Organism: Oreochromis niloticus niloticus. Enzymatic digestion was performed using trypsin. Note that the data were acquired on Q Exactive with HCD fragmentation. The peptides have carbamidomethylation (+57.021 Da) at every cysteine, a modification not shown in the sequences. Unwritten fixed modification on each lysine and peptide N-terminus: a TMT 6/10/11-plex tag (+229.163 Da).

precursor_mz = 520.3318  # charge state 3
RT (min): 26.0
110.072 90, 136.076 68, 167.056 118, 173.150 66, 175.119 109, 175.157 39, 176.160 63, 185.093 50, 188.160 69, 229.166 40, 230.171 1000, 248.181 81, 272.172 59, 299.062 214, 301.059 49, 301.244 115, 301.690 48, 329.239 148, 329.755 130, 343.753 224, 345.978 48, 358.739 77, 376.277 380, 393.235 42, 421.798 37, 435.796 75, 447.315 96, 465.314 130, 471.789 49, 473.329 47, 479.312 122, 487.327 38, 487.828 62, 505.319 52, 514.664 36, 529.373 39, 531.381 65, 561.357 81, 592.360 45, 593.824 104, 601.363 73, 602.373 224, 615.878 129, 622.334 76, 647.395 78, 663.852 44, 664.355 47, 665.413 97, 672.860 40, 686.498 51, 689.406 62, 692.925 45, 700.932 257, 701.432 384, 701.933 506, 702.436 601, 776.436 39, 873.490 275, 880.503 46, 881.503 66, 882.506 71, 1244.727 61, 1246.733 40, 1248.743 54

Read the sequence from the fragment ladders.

Precursor neutral mass is 1557.974 Da (m/z 520.3318, charge state 3+).

y series, reading in from the C-terminus, initial value water plus a proton (19.018):
y1 376.277: +357.259 = K(+229.16)
y2 505.319: +129.042 = E
y3 602.373: +97.054 = P
y4 689.406: +87.033 = S
y5 776.436: +87.030 = S
y6 873.490: +97.054 = P
MH+ exceeds the last y ion by 685.49, corresponding to perhaps K(+229.16) + V, after taking off the terminal +229.16 (order unknown)

Stepping through the b ions from the N-terminus, beginning from a proton (1.007):
b1 329.239: +328.232 = V with the terminal +229.16
b2 686.498: +357.259 = K(+229.16)

The matched peptide reads VKPSSPEK and has a calculated mass of 1557.970 Da.

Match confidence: secure, 99%
Assignments: 376.277 [y(1)], 505.319 [y(2)], 602.373 [y(3)], 301.690 [y(3)(2+)], 689.406 [y(4)], 776.436 [y(5)], 873.490 [y(6)], 615.878 [y(7)(2+)], 329.239 [b(1)], 686.498 [b(2)], 343.753 [b(2)(2+)], 435.796 [b(4)(2+)], 479.312 [b(5)(2+)], 592.360 [b(7)(2+)], 301.244 [a(1)], 230.171 [whole tag]